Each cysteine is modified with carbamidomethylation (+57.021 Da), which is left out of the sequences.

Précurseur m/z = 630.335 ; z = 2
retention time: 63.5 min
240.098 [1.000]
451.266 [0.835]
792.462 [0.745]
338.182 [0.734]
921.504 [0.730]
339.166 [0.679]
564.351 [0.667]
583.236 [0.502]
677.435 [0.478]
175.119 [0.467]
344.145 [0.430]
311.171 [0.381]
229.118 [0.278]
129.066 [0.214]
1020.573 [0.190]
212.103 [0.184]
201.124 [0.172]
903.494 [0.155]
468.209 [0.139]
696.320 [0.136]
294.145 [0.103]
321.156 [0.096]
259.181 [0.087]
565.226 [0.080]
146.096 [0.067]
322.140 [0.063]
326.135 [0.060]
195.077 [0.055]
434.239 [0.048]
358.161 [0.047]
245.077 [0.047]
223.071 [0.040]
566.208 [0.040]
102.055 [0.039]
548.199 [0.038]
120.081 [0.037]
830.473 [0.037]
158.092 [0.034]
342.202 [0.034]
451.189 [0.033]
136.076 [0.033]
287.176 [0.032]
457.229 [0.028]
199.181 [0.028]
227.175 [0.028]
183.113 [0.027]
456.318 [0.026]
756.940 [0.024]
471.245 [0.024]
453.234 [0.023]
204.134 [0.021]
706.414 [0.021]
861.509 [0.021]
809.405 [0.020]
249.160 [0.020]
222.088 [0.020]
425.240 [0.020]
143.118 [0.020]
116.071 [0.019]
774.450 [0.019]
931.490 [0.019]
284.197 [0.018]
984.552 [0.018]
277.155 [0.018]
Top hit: (-17.03)-QQVEDLLLYR (confident, 99%)
Molecular formula: C57H90N14O18 | Theoretical neutral mass: 1258.6558 Da | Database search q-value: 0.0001 | From protein: Heat shock protein (htpG, P74702) | Protein positions: 374-383 | Protein's organism: Synechocystis sp. | Neutral mass: 1258.655 Da | Stretches of unproven order: Q1-Q2
What each peak is:
102.06,immonium E
136.08,immonium Y
158.09,y1-NH3
175.12,y1
199.18,internal-LL-CO
201.12,internal-VE-CO
212.10,a2
222.09,b2-H2O
223.07,b2-NH3
227.18,internal-LL
229.12,internal-VE
240.10,b2
245.08,internal-ED
249.16,internal-LY-CO
277.16,internal-LY
311.17,a3
321.16,b3-H2O
322.14,b3-NH3
326.14,internal-VED-H2O
338.18,y2
339.17,b3
342.20,internal-DLL
344.15,internal-VED
358.16,internal-EDL
434.24,y3-NH3
451.27,y3
457.23,internal-VEDL
468.21,b4
471.25,internal-EDLL
564.35,y4
565.23,b5-H2O
566.21,b5-NH3
583.24,b5
677.44,y5
696.32,b6
774.45,y6-H2O
792.46,y6
809.41,b7
903.49,y7-H2O
921.50,y7
1020.57,y8

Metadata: Organism of origin: Synechocystis sp. PCC 6803 substr. GT-I. Sample details: strain: PCC 6803 substrain GT-I; material: cells; medium: BG-11; setting: turbidostat photobioreactor, artificial day-night light regime, 7% CO2. Enzyme: trypsin. Instrument: Q Exactive HF (fragmentation by HCD).